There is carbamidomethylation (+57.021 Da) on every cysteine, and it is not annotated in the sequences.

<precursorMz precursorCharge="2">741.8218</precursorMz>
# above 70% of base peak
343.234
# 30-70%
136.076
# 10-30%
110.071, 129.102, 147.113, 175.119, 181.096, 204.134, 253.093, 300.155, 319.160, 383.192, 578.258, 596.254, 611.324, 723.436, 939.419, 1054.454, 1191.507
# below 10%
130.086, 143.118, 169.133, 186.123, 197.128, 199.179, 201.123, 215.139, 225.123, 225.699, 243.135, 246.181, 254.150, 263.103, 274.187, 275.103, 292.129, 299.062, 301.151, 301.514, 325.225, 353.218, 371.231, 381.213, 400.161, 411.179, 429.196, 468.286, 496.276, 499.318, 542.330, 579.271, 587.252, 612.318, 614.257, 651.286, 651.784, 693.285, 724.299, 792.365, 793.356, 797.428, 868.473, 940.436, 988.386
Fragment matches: 136.08: imm(Y), 110.07: imm(H), 129.10: y1-H2O, 204.13: y2, 596.25: y10^2, 147.11: y1, 1054.45: y9, 578.26: y5, 939.42: y8, 1191.51: y10, 319.16: y3, 693.29: y6, 792.37: y7, 130.09: y1-NH3, 292.13: b2, 429.20: b3, 275.10: b2-NH3, 400.16: int HDF, 186.12: y2-H2O, 651.78: y11-NH3^2, 587.25: y10-H2O^2, 411.18: b3-H2O, 651.29: y11-H2O^2, 301.15: y3-H2O
Top hit: YQHDFVDMQDGK
Estimated probability: 99%
Modifications: none
Chemical formula: C64H91N17O22S
Calculated monoisotopic mass: 1481.6245 Da
Matched intensity: 43%
Backbone bonds with an ion: 9 of 11
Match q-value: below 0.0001
From protein: Aminodeoxyfutalosine synthase (mqnE, A0ABY6I9M1)
Precursor neutral mass: 1481.629 Da
Order not fixed by the main ion series: Y1-Q2, M8-Q9

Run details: Biological source: Streptomyces peucetius subsp. caesius. Enzyme used for proteolysis: trypsin. Precursors were fragmented using HCD; instrument: Q Exactive HF.